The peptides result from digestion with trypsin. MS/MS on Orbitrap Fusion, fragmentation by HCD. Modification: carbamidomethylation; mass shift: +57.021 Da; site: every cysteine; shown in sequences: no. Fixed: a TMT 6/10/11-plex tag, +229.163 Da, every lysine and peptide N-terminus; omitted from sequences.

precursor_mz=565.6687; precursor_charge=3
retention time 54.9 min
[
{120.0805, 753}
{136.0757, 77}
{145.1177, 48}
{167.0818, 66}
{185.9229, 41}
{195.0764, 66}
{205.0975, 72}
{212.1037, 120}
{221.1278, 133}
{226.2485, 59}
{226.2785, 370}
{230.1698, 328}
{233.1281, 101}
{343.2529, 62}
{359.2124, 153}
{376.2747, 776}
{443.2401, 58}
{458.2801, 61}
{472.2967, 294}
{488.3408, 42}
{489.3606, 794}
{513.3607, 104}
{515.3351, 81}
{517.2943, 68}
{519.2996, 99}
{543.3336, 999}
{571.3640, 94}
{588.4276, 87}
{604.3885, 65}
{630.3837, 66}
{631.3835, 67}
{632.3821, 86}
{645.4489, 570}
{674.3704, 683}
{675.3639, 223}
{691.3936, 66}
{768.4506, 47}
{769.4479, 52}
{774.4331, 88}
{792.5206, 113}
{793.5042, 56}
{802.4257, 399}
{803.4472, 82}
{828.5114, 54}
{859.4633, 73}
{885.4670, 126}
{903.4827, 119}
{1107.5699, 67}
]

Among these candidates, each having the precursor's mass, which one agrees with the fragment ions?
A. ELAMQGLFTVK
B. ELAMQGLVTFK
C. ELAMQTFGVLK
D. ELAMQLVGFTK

Option: C; peptide: ELAMQTFGVLK. Match counts for b and y ions: 7 for A, 7 for B, 12 for C and 6 for D.

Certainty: 99%
Peaks accounted for: 120.08 imm(F) | 205.10 int(FG) | 230.17 tag ion | 359.21 b1 | 376.27 y1 | 472.30 b2 | 489.36 y2 | 515.34 a3 | 543.33 b3 | 588.43 y3 | 645.45 y4 | 674.37 b4 | 774.43 a5 | 792.52 y5 | 802.43 b5 | 885.47 b6-H2O | 903.48 b6 | 1107.57 b8